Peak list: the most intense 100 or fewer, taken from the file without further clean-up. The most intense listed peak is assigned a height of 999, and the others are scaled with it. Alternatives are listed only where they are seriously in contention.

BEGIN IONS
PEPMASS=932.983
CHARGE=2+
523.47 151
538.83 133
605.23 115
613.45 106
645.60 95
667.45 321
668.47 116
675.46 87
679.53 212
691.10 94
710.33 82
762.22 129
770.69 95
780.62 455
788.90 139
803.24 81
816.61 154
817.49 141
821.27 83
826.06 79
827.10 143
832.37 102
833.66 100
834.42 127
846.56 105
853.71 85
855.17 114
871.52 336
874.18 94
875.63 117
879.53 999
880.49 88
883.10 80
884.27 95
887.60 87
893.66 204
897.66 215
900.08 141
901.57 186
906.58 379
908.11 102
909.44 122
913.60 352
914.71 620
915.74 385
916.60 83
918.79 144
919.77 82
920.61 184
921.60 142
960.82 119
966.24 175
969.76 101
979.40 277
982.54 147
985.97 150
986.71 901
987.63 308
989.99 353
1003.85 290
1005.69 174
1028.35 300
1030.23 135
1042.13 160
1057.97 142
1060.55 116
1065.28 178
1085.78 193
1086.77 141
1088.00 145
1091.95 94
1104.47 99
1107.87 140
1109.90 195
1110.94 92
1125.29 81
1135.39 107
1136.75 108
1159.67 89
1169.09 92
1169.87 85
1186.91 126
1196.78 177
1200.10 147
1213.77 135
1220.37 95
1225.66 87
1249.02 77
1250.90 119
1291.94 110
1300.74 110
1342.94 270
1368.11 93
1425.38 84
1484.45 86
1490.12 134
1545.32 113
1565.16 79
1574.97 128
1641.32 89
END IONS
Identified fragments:
- 523.47: y4+
- 679.53: y6+ +GV
- 986.71: y9+ +GSY
- 1085.78: y10+ +V
- 770.69: y15++
- 667.45: b7+
- 780.62: b8+ +L
- 879.53: b9+ +V
- 1186.91: b12+ +GSY
- 1342.94: b14+ +GV
- 1490.12: b15+ +F
- 1005.69: b11-H2O+
- 668.47: b7+ isotope
- 880.49: b9+ isotope
- 987.63: y9+ isotope
- 1086.77: y10+ isotope
Best match: [-17.0265]-QTIAGNVLVGSYGVFSNR [highly likely, 90%]
Calculated mass: 1863.9479 Da | Explained intensity: 28%

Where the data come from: Biological source: Selaginella moellendorffii. Digestion enzyme: trypsin. Instrument: Orbitrap Fusion Lumos. Expect fragment mass errors of up to 0.5 m/z.